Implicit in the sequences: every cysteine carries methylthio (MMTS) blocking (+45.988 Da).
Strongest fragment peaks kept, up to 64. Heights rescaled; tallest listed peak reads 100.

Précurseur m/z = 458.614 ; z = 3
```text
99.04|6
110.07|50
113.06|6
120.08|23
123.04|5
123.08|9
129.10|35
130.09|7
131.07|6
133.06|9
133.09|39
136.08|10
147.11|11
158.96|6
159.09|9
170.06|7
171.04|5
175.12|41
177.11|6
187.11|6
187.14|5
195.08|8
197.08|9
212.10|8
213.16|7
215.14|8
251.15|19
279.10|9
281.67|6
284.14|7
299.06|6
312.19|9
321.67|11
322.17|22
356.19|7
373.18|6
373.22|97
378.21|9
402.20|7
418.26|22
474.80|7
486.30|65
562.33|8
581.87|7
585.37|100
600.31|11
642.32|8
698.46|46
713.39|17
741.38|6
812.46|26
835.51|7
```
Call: NPTLLHIVLPTR
Confidence in the match: confident, 99%
Other contenders: none in contention
Molecular formula: C63H108N18O16
Share of listed intensity explained: 59%
Backbone bonds with an ion: 8 of 11
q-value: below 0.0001
Protein: Alcohol O-acetyltransferase 1 (ATF1, P40353)
Residues: 74-85
Species: Saccharomyces cerevisiae
Precursor neutral mass: 1372.820 Da
Residues the ladder does not order: N1-P2, T3-L4, P10-T11
Fragment matches: 585.37 -> y5; 373.22 -> y3; 486.30 -> y4; 110.07 -> imm(H); 698.46 -> y6; 175.12 -> y1; 418.26 -> y7^2; 251.15 -> int. LH; 312.19 -> int. PTL; 195.08 -> b2-17; 562.33 -> int. PTLLH; 215.14 -> int. TL; 212.10 -> b2; 835.51 -> y7; 581.87 -> y10^2; 356.19 -> y3-17; 474.80 -> y8^2; 213.16 -> int. IV; 187.11 -> y3^2; 187.14 -> int. TL-28

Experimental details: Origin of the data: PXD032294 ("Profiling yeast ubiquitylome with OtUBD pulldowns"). Sampled organism(s): Saccharomyces cerevisiae. Recorded for this sample: material: whole cell lysate, affinity pulldown eluate; medium: YPD; time: mid-exponential phase. Enzymatic digestion was performed using trypsin. Source instrument: Q Exactive.